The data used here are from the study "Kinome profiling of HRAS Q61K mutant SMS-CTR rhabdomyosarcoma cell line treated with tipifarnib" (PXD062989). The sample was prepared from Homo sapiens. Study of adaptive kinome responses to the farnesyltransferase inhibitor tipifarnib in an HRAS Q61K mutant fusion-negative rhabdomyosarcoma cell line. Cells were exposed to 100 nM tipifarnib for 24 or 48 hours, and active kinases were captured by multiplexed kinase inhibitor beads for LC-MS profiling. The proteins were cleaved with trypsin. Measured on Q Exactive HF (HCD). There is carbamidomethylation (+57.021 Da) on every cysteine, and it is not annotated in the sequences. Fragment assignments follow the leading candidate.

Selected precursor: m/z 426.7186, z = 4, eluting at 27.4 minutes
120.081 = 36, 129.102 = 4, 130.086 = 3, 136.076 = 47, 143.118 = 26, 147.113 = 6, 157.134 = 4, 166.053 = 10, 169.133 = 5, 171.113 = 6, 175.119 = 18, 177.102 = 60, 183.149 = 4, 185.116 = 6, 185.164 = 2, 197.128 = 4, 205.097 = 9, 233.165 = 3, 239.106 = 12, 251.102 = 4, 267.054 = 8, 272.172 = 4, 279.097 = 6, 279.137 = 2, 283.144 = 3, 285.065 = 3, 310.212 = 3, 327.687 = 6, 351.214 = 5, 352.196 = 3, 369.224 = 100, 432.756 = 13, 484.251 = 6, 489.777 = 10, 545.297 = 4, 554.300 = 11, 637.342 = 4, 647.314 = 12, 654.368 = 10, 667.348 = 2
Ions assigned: nothing assigned
Match: unidentified